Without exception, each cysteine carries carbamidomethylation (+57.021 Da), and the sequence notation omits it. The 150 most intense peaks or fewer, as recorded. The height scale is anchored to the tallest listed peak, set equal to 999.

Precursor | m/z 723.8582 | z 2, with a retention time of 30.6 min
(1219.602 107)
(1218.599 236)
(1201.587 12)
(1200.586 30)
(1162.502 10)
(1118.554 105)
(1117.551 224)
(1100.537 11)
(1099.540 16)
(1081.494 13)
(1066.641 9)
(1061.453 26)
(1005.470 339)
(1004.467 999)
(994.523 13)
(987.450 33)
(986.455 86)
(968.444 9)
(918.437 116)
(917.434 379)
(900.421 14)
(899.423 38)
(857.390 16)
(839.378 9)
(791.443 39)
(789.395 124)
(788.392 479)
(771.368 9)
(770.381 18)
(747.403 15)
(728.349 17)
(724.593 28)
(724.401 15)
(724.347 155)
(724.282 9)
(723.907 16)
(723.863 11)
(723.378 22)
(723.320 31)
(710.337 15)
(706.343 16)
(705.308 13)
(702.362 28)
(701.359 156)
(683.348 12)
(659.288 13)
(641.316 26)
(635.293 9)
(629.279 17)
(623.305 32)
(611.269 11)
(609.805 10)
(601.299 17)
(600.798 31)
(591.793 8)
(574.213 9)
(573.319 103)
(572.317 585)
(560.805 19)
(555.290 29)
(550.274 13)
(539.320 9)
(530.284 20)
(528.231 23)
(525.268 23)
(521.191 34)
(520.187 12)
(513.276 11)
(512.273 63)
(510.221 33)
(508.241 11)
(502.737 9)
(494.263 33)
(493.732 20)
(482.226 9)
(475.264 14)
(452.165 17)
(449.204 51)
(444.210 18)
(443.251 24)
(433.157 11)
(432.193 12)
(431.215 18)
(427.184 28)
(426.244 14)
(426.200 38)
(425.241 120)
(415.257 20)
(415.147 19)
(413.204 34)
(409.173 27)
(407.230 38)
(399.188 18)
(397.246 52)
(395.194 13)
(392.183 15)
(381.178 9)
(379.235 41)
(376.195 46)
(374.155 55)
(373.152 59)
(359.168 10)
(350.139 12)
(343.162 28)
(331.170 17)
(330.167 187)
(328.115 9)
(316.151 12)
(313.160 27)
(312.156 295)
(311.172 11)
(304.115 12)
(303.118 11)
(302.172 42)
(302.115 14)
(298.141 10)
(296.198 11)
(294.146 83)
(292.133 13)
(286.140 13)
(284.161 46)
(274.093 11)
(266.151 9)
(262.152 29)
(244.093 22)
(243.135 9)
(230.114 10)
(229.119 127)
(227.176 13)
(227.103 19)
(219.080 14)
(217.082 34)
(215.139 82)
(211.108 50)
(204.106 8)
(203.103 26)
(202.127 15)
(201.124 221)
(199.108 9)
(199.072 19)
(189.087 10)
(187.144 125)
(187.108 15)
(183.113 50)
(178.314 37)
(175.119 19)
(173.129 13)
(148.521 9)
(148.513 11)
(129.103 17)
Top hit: EVTLSESEPVNSR
Match probability: 0.99
Could also be: -
Chemical formula: C59H99N17O25
Precursor error: +1.4 ppm
Explained intensity: 77%
Bonds covered: 11 of 12
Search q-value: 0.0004
Organism: Homo sapiens
Cleavage: one end was not made by the enzyme
Residues the ladder does not order: E1-V2
Identified fragments:
y1: 175.119
internal TL-CO: 187.144
internal SE-CO: 189.087
internal SE-H2O: 199.072
internal EP-CO: 199.108
a2: 201.124
a2 iso1: 202.127
b2-H2O: 211.108
internal TL: 215.139
internal SE: 217.082
internal EP: 227.103
b2: 229.119
y2: 262.152
a3: 302.172
internal SES: 304.115
internal PVN: 311.172
b3-H2O: 312.156
b3-H2O iso1: 313.160
b3: 330.167
b3 iso1: 331.170
y3-NH3: 359.168
y3: 376.195
internal SEPV: 413.204
a4: 415.257
b4-H2O: 425.241
b4-H2O iso1: 426.244
internal TLSE: 431.215
internal SESE: 433.157
b4: 443.251
y4: 475.264
y9-H2O²⁺: 493.732
y9²⁺: 502.737
b5-H2O: 512.273
b5-H2O iso1: 513.276
b5: 530.284
y10-H2O²⁺: 550.274
y5-NH3: 555.290
y5: 572.317
y5 iso1: 573.319
y11-H2O²⁺: 600.798
y11-H2O²⁺ iso1: 601.299
y11²⁺: 609.805
b6-H2O: 641.316
y6-H2O: 683.348
y6: 701.359
y6 iso1: 702.362
prec²⁺: 723.863
b7-H2O: 728.349
y7-H2O: 770.381
y7-NH3: 771.368
y7: 788.392
y7 iso1: 789.395
b8-H2O: 857.390
y8-H2O: 899.423
y8-H2O iso1: 900.421
y8: 917.434
y8 iso1: 918.437
y9-H2O: 986.455
y9-H2O iso1: 987.450
y9: 1004.467
y9 iso1: 1005.470
y10-H2O: 1099.540
y10-H2O iso1: 1100.537
y10: 1117.551
y10 iso1: 1118.554
y11-H2O: 1200.586
y11-H2O iso1: 1201.587
y11: 1218.599
y11 iso1: 1219.602

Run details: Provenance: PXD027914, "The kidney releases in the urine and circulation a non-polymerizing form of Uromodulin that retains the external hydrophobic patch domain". The material is from Homo sapiens. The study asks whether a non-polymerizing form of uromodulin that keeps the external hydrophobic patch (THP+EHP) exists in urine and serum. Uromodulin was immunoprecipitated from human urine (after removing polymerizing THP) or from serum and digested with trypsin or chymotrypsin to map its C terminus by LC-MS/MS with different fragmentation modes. Recorded for this sample: method: Orbitrap Fusion Lumos, chymotrypsin digest, EThcD. Enzymatic digestion was performed using chymotrypsin. Tandem mass spectra were obtained by HCD.